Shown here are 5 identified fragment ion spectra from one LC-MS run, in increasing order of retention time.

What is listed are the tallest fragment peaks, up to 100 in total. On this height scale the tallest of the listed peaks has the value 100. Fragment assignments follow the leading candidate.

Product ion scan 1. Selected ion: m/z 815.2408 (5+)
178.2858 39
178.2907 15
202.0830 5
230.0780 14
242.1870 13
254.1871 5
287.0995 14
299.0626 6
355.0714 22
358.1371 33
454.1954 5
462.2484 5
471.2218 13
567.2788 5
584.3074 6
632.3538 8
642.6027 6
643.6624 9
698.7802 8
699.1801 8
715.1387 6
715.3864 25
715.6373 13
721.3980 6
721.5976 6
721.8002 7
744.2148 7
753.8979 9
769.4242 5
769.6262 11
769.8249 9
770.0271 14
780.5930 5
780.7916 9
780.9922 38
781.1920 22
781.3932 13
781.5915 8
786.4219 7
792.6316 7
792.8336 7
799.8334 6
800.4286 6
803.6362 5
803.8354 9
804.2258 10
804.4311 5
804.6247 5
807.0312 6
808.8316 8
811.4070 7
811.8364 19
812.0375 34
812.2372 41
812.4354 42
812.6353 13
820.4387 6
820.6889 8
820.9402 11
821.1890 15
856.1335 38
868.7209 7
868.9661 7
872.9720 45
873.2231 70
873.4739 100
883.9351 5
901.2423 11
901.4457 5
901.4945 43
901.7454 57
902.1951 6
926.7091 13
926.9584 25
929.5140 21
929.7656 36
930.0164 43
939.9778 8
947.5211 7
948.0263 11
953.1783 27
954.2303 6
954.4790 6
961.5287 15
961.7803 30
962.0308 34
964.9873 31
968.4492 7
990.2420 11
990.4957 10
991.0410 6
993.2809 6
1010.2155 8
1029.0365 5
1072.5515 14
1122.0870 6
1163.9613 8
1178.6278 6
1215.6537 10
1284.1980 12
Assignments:
y16²⁺ 964.9873
y16³⁺ 643.6624
y17²⁺ +K 1029.0365
y18²⁺ +S 1072.5515
y19²⁺ +V 1122.0870
y20²⁺ +L 1178.6278
y22³⁺ +PI 856.1335
y25³⁺ +PGH 953.1783
y35⁵⁺ 769.4242
b2 +ND 230.0780
b3 +G 287.0995
b4 +A 358.1371
b5 +I 471.2218
b6 +L 584.3074
b12 1215.6537
b15²⁺ +PGH 753.8979
b5-NH3 454.1954
b6-NH3 567.2788
a2 202.0830
precursor-NH3⁵⁺ 811.8364
y35⁵⁺ 13C 769.6262
y35⁵⁺ 13C2 769.8249
y35⁵⁺ 13C3 770.0271
precursor-NH3⁵⁺ 13C 812.0375
precursor-NH3⁵⁺ 13C2 812.2372
precursor-NH3⁵⁺ 13C3 812.4354
Ranked matches: {"NDGAILPLHNGIPGHPILVSKPC(cam)LMQAIQRPNVTNMR": "probable"}
Formula: C177H295N55O49S3
Protein's organism: Escherichia coli
Neutral mass: 4071.168 Da

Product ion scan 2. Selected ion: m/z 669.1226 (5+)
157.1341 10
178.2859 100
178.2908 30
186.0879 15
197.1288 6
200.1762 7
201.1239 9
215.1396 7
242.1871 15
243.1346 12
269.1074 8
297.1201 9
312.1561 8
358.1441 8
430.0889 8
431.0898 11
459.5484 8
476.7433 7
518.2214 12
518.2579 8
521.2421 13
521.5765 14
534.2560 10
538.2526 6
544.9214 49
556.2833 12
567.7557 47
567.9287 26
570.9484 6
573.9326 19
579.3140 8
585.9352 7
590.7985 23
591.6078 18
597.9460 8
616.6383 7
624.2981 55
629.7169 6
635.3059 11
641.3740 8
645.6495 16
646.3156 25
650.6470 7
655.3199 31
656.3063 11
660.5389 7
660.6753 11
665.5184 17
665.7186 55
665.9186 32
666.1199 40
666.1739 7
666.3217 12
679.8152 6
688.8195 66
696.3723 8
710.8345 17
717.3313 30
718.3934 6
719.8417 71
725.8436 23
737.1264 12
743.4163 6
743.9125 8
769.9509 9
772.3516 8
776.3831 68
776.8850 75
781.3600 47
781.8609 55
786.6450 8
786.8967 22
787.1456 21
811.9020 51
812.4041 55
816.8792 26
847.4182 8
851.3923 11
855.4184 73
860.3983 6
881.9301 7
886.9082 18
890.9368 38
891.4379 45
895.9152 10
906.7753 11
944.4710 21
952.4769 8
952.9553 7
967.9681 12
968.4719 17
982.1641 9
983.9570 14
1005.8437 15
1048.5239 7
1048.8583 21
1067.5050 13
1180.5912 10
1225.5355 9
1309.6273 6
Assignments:
y7 952.4769
y7²⁺ 476.7433
y8 +D 1067.5050
y8²⁺ 534.2560
y9 +L 1180.5912
y9²⁺ 590.7985
y10 +E 1309.6273
y10²⁺ 655.3199
y11²⁺ +E 719.8417
y12²⁺ +L 776.3831
y13²⁺ +A 811.9020
y14²⁺ +S 855.4184
y15²⁺ +A 890.9368
b2 +HM 269.1074
b10²⁺ 518.2214
b11²⁺ +V 567.7557
b12²⁺ +I 624.2981
b13²⁺ +E 688.8195
b13³⁺ 459.5484
b14²⁺ +G 717.3313
b15²⁺ +Q 781.3600
b15³⁺ 521.2421
b16²⁺ +A 816.8792
b16³⁺ 544.9214
b17²⁺ +S 860.3983
b17³⁺ 573.9326
b18²⁺ +A 895.9152
b19³⁺ +L 635.3059
y10-H2O²⁺ 646.3156
y11-H2O²⁺ 710.8345
y15-H2O²⁺ 881.9301
b13-H2O²⁺ 679.8152
b15-H2O²⁺ 772.3516
b17-H2O²⁺ 851.3923
b18-H2O²⁺ 886.9082
precursor-H2O⁵⁺ 665.5184
precursor-NH3⁵⁺ 665.7186
internal GQ 186.0879
internal IE-CO 215.1396
internal LK 242.1871
internal IE 243.1346
b15³⁺ 13C 521.5765
precursor-NH3⁵⁺ 13C 665.9186
precursor-NH3⁵⁺ 13C2 666.1199
precursor-NH3⁵⁺ 13C3 666.3217
y12²⁺ 13C 776.8850
b15²⁺ 13C 781.8609
y13²⁺ 13C 812.4041
y15²⁺ 13C 891.4379
Ranked matches: {"HMTADAAAHEVIEGQASALEELDDEYLKER": "confident"}
Formula: C141H221N39O53S
Protein's organism: Escherichia coli
Neutral mass: 3340.577 Da

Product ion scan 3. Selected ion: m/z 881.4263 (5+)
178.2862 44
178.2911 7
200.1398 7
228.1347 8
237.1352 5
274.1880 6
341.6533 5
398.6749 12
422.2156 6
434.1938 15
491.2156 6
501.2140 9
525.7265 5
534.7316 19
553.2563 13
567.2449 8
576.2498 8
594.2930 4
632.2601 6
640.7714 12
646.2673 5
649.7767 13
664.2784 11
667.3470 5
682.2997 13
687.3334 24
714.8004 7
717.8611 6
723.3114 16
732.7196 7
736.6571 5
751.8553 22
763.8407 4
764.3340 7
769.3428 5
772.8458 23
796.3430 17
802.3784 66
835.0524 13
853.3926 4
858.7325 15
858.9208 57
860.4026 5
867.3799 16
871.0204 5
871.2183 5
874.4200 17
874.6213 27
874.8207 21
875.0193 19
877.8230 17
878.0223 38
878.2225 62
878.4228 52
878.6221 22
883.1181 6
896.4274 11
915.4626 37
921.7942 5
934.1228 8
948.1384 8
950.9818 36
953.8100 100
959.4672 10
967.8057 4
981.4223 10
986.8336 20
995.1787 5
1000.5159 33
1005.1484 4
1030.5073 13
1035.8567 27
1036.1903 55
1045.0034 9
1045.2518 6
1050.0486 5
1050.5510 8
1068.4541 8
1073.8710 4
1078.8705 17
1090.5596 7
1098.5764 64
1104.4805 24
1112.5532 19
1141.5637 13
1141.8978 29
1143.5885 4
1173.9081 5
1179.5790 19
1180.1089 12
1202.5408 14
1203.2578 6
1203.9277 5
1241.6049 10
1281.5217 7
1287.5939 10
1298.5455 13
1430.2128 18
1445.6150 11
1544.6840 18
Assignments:
y2 +VR 274.1880
y10²⁺ 594.2930
y11²⁺ +W 687.3334
y12²⁺ +E 751.8553
y13²⁺ +T 802.3784
y14²⁺ +I 858.9208
y15²⁺ +L 915.4626
y16²⁺ +A 950.9818
y17²⁺ +V 1000.5159
y17³⁺ 667.3470
y18²⁺ +V 1050.0486
y19²⁺ +P 1098.5764
y19³⁺ 732.7196
y20²⁺ +Y 1180.1089
y22³⁺ +C(cam)K 883.1181
y24²⁺ +PD 1430.2128
y24³⁺ 953.8100
y25³⁺ +V 986.8336
y26³⁺ +F 1035.8567
y27³⁺ +E 1078.8705
y28³⁺ +T 1112.5532
y29³⁺ +S 1141.5637
y30³⁺ +N 1179.5790
y31³⁺ +A 1203.2578
b2 +HV 237.1352
b4 +AN 422.2156
b5 +M 553.2563
b6 +E 682.2997
b6²⁺ 341.6533
b7 +N 796.3430
b7²⁺ 398.6749
b8 +A 867.3799
b8²⁺ 434.1938
b9 +N 981.4223
b9²⁺ 491.2156
b10 +S 1068.4541
b10²⁺ 534.7316
b12 +TE 1298.5455
b12²⁺ 649.7767
b13 +F 1445.6150
b13²⁺ 723.3114
b14 +V 1544.6840
b14²⁺ 772.8458
b19²⁺ 1104.4805
b19³⁺ 736.6571
b21²⁺ +PV 1202.5408
b22³⁺ +V 835.0524
b23²⁺ +A 1287.5939
b23³⁺ 858.7325
b24³⁺ +L 896.4274
b25³⁺ +I 934.1228
b26³⁺ +T 967.8057
b10-H2O²⁺ 525.7265
b11-H2O²⁺ 576.2498
b12-NH3 1281.5217
b12-H2O²⁺ 640.7714
b13-NH3²⁺ 714.8004
b14-H2O²⁺ 763.8407
b14-NH3²⁺ 764.3340
precursor-H2O⁵⁺ 877.8230
precursor-NH3⁵⁺ 878.0223
internal PDC(cam)K 501.2140
internal PDC(cam)KY 664.2784
precursor-NH3⁵⁺ 13C 878.2225
precursor-NH3⁵⁺ 13C2 878.4228
precursor-NH3⁵⁺ 13C3 878.6221
y26³⁺ 13C 1036.1903
y18²⁺ 13C 1050.5510
y29³⁺ 13C 1141.8978
Ranked matches: {"HVANMENANSTEFVPDC(cam)KYPVVALITEWRDENGNVEVR": "confident"}
Formula: C190H292N54O63S2
Protein's organism: Escherichia coli
Neutral mass: 4402.095 Da

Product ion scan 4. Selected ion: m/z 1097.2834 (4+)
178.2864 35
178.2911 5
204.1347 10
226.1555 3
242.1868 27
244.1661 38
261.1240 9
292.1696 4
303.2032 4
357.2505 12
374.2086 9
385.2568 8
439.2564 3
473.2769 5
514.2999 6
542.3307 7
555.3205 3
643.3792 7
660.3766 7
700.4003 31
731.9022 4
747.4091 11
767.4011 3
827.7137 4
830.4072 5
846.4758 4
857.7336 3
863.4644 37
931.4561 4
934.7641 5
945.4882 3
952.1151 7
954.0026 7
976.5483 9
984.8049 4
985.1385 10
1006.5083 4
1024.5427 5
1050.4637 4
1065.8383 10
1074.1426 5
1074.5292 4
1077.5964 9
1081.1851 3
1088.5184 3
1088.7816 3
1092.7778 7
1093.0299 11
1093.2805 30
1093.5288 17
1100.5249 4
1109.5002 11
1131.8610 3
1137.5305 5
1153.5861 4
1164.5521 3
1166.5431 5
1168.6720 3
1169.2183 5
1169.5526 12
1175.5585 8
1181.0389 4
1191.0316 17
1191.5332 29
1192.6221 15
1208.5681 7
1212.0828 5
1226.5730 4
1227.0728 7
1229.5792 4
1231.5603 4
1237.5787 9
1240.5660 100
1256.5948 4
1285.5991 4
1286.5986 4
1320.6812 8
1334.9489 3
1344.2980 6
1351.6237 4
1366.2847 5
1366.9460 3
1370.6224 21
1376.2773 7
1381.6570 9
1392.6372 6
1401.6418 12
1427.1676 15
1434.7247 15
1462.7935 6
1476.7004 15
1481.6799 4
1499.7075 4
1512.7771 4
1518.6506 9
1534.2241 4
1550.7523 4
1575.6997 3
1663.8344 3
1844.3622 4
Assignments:
y2 +PK 244.1661
y3 +L 357.2505
y5 +GQ 542.3307
y6 +T 643.3792
y7 +G 700.4003
y8 +Y 863.4644
y9 +L 976.5483
y10 +T 1077.5964
y11 +D 1192.6221
y12 +Q 1320.6812
y13 +N 1434.7247
y14²⁺ +V 767.4011
y17²⁺ +PYL 954.0026
b19²⁺ 1109.5002
b20²⁺ +Y 1191.0316
b21²⁺ +V 1240.5660
b23²⁺ +PY 1370.6224
b24²⁺ +L 1427.1676
b25²⁺ +V 1476.7004
b25³⁺ 984.8049
b29³⁺ 1137.5305
b31³⁺ +LY 1229.5792
b36³⁺ 1381.6570
y2-H2O 226.1555
y17-NH3²⁺ 945.4882
b11-NH3 1256.5948
b21-H2O²⁺ 1231.5603
precursor-H2O⁴⁺ 1092.7778
precursor-NH3⁴⁺ 1093.0299
internal PY 261.1240
internal PYL 374.2086
internal VPYL 473.2769
b25³⁺ 13C 985.1385
precursor-NH3⁴⁺ 13C 1093.2805
precursor-NH3⁴⁺ 13C2 1093.5288
b20²⁺ 13C 1191.5332
Ranked matches: {"ALSQFM(ox)LDLHTEQHGYSENYVPYLVNQDTLYGTGQLPK": "probable"}
Formula: C197H293N49O63S
Protein's organism: Escherichia coli
Neutral mass: 4385.104 Da

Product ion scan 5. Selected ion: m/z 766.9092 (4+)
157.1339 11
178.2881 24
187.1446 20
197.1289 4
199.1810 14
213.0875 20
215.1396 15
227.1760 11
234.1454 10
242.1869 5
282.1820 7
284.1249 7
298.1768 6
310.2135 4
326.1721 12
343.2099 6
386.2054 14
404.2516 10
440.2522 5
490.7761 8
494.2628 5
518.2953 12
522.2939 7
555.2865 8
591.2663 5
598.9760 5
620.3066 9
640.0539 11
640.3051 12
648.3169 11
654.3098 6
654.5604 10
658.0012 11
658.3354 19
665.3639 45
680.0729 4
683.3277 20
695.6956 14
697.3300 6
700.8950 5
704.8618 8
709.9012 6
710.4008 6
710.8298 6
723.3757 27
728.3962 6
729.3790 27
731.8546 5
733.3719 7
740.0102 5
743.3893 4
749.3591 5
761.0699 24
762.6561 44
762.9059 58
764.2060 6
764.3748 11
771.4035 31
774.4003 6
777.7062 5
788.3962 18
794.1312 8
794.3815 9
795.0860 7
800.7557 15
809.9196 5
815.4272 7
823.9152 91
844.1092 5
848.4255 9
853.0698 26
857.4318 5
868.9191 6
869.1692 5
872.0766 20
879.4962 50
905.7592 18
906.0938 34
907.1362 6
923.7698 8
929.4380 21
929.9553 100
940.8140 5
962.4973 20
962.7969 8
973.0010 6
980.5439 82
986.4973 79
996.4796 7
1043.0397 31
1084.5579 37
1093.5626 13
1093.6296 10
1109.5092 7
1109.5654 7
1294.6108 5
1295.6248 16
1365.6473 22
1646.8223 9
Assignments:
y2 +SK 234.1454
y4 +GL 404.2516
y5 +N 518.2953
y6 +F 665.3639
y8 +IT 879.4962
y8²⁺ 440.2522
y9 +T 980.5439
y9²⁺ 490.7761
y10 +L 1093.6296
y13²⁺ +PDL 709.9012
b2 +IL 227.1760
b10²⁺ 591.2663
b11 +I 1294.6108
b12 +A 1365.6473
b12²⁺ 683.3277
b13²⁺ +P 731.8546
b14²⁺ +L 788.3962
b15 +A 1646.8223
b15²⁺ 823.9152
b17²⁺ +PD 929.9553
b17³⁺ 620.3066
b18²⁺ +L 986.4973
b18³⁺ 658.0012
b19²⁺ +L 1043.0397
b19³⁺ 695.6956
b20²⁺ +T 1093.5626
b20³⁺ 729.3790
b22³⁺ +IT 800.7557
y13-H2O²⁺ 700.8950
b20-H2O²⁺ 1084.5579
a2 199.1810
precursor-NH3⁴⁺ 762.6561
internal LT-CO 187.1446
internal LT-H2O 197.1289
internal PD 213.0875
internal LT 215.1396
internal IAP 282.1820
internal APD 284.1249
internal PDL 326.1721
internal PLAPD 494.2628
b18³⁺ 13C 658.3354
y13²⁺ 13C 710.4008
precursor-NH3⁴⁺ 13C 762.9059
Ranked matches: {"ILYDDAEHHSIAPLAPDLLTITFNGLSK": "confident"}
Formula: C140H218N34O43
Protein's organism: Escherichia coli
Neutral mass: 3063.608 Da

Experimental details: Organism of origin: Escherichia coli. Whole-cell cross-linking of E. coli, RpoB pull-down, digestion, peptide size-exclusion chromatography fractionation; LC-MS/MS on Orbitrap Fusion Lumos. Proteolysis: trypsin. Instrument and fragmentation method: Orbitrap Fusion Lumos, HCD.